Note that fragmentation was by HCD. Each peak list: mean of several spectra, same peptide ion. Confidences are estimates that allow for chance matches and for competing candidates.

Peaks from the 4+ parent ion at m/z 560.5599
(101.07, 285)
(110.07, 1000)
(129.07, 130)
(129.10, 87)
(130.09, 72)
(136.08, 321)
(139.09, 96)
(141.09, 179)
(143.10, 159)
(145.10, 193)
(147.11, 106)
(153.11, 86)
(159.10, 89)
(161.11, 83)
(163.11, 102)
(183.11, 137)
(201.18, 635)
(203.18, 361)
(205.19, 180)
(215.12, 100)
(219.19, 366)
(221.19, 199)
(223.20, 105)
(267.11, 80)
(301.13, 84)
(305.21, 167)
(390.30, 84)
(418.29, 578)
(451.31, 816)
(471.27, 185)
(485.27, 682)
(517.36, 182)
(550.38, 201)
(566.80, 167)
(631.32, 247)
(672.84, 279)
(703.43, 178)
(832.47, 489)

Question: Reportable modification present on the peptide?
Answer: Yes. The peptide carries the following: an iTRAQ 8-plex tag on the N-terminus and an iTRAQ 8-plex tag on K14.

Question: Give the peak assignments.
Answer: 101.07 = immonium Q | 110.07 = immonium H | 136.08 = immonium Y | 267.11 = internal EH | 301.13 = internal HY | 305.21 = intact tag | 390.30 = a(1) | 418.29 = b(1) | 451.31 = y(1) | 485.27 = b(6)^2 | 517.36 = b(2) | 550.38 = y(2) | 566.80 = b(7)^2 | 631.32 = b(8)^2 | 672.84 = b(9)-H2O^2 | 703.43 = b(4) | 832.47 = b(5)

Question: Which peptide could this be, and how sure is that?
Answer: (+304.21)-IVGEEHYETAQQVK(+304.21) (prob. 99%)

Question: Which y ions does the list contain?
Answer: y1 and y2.

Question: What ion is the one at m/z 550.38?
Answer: The ion y(2) gives the peak at m/z 550.38; it corresponds to the last 2 residues (VK), charge 1+.